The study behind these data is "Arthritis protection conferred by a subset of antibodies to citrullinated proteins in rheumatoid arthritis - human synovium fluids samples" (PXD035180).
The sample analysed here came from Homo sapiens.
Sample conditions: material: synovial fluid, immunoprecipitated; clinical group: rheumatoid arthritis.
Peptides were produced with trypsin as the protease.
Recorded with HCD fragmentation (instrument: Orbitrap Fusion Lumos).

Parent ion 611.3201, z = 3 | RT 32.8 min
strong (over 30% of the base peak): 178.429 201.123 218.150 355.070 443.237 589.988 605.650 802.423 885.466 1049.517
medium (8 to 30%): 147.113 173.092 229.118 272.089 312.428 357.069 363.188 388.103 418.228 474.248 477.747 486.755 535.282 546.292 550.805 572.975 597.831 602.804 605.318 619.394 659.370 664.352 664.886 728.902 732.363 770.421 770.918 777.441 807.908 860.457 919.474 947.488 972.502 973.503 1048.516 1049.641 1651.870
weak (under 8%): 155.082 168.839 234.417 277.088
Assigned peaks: 147.113 is y1+, 201.123 is a2+, 218.150 is y2+, 229.118 is b2+, 277.088 is int. M[Oxidation]E, 418.228 is y4+, 443.237 is y8++, 474.248 is b8++, 477.747 is y9-H2O++, 486.755 is y9++, 535.282 is y14+++, 546.292 is y5+, 550.805 is y10++, 572.975 is y15+++, 589.988 is precursor-CH4SO+++, 605.318 is precursor-H2O+++, 605.650 is precursor-NH3+++, 659.370 is y6+, 728.902 is y13++, 732.363 is b6+, 770.421 is y14-CH4SO++, 770.918 is y14-CH4SO++ iso1, 802.423 is y14++, 807.908 is b14++, 860.457 is b7+, 885.466 is y8+, 947.488 is b8+, 972.502 is y9+, 973.503 is y9+ iso1
Proposed sequence: DLM[Oxidation]EKVKSPELQAEAK
Confidence: 0.99
Elemental formula: C78H134N20O28S; Calculated mass: 1830.9397 Da; Error: -0.7 ppm; Share of listed intensity explained: 58%; Cleavages seen: 11 of 15; Protein match: Apolipoprotein A-II (APOA2, P02652); Precursor neutral mass: 1830.938 Da